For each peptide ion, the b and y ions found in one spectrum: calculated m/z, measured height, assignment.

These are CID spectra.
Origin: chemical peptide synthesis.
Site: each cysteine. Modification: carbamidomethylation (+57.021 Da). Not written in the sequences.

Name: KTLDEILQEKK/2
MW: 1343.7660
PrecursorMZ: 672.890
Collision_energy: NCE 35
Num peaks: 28
230.1499 3 b2
275.2078 18 y2
294.1554 1 b5^2
323.2001 1 y5^2
343.2340 5 b3
379.7422 1 y6^2
404.2504 9 y3
407.2395 1 b7^2
444.2635 1 y7^2
458.2609 35 b4
471.2687 3 b8^2
532.3090 11 y4
535.7900 4 b9^2
558.3190 13 y9^2
587.3035 9 b5
599.8375 25 b10^2
608.8428 100 y10^2
645.3930 39 y5
700.3876 13 b6
758.4771 19 y6
813.4716 19 b7
887.5197 50 y7
941.5302 16 b8
1002.5466 28 y8
1070.5729 50 b9
1115.6306 26 y9
1198.6677 32 b10
1216.6783 39 y10

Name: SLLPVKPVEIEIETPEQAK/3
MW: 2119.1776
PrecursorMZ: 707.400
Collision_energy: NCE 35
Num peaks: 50
201.1234 1 b2
218.1499 1 y2
238.1292 1 y4^2
286.6556 2 y5^2
314.2074 19 b3
319.7154 1 b6^2
337.1794 1 y6^2
346.2085 2 y3
368.2418 1 b7^2
401.7007 2 y7^2
411.2602 1 b4
458.2427 15 y8^2
475.2511 3 y4
482.2973 4 b9^2
510.3286 6 b5
522.7640 3 y9^2
538.8394 15 b10^2
572.3038 87 y5
579.3060 8 y10^2
603.3607 100 b11^2
638.4236 7 b6
643.8273 3 y11^2
659.9026 76 b12^2
673.3515 92 y6
693.3616 4 y12^2
724.4240 59 b13^2
735.4763 1 b7
741.8879 2 y13^2
774.9478 98 b14^2
802.3941 77 y7
805.9354 3 y14^2
823.4742 2 b15^2
834.5447 4 b8
855.4696 2 y15^2
887.9955 7 b16^2
903.9960 96 y16^2
915.4782 27 y8
952.0248 16 b17^2
960.5380 18 y17^2
963.5873 20 b9
987.5433 28 b18^2
1044.5208 9 y9
1076.6714 13 b10
1157.6049 1 y10
1205.7140 35 b11
1286.6475 1 y11
1318.7981 3 b12
1447.8407 1 b13
1482.7687 1 y13
1548.8883 1 b14

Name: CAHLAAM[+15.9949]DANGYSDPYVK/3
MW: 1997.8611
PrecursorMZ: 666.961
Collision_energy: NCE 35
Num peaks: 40
232.0750 1 b2
246.1812 4 y2
277.1312 1 b5^2
311.1658 1 y5^2
354.6818 5 y6^2
369.1339 3 b3
386.1674 10 b7^2
409.2445 5 y3
436.2134 15 y7^2
443.6809 26 b8^2
464.7242 2 y8^2
479.1995 62 b9^2
482.2180 7 b4
506.2973 57 y4
521.7457 38 y9^2
536.2209 58 b10^2
553.2551 16 b5
564.7317 61 b11^2
614.7776 9 y11^2
621.3243 28 y5
624.2922 25 b6
646.2634 82 b12^2
688.2953 2 y12^2
689.7794 15 b13^2
708.3563 100 y6
723.8139 2 y13^2
747.2928 21 b14^2
759.3325 2 y14^2
771.3276 8 b7
795.8192 2 b15^2
871.4196 28 y7
884.4040 6 y16^2
886.3546 16 b8
919.9225 4 y17^2
928.4411 48 y8
957.3917 22 b9
1042.4840 42 y9
1071.4346 3 b10
1113.5211 1 y10
1128.4561 3 b11

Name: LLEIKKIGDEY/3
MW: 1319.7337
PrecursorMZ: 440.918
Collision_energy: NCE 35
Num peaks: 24
182.0812 14 y1
227.1754 26 b2
299.2021 1 b5^2
311.1237 1 y2
356.2180 6 b3
363.2496 1 b6^2
419.7917 8 b7^2
426.1507 30 y3
448.3024 2 b8^2
469.3021 1 b4
483.1722 30 y4
483.2687 30 y8^2
505.8159 8 b9^2
547.7900 100 y9^2
570.3372 31 b10^2
596.2562 3 y5
597.3970 1 b5
604.3321 73 y10^2
724.3512 1 y6
725.4920 1 b6
838.5760 1 b7
852.4462 1 y7
895.5975 1 b8
965.5302 1 y8

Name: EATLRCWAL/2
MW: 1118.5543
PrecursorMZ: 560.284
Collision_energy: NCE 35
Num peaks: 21
201.0870 2 b2
203.1390 9 y2
286.1635 1 b5^2
302.1347 1 b3
353.1787 1 y5^2
366.1789 1 b6^2
389.2183 2 y3
409.7207 1 y6^2
415.2187 1 b4
459.2185 6 b7^2
460.2446 6 y7^2
494.7371 100 b8^2
549.2490 7 y4
571.3198 5 b5
705.3501 10 y5
731.3505 3 b6
818.4341 4 y6
917.4298 12 b7
919.4818 5 y7
988.4669 6 b8
990.5189 1 y8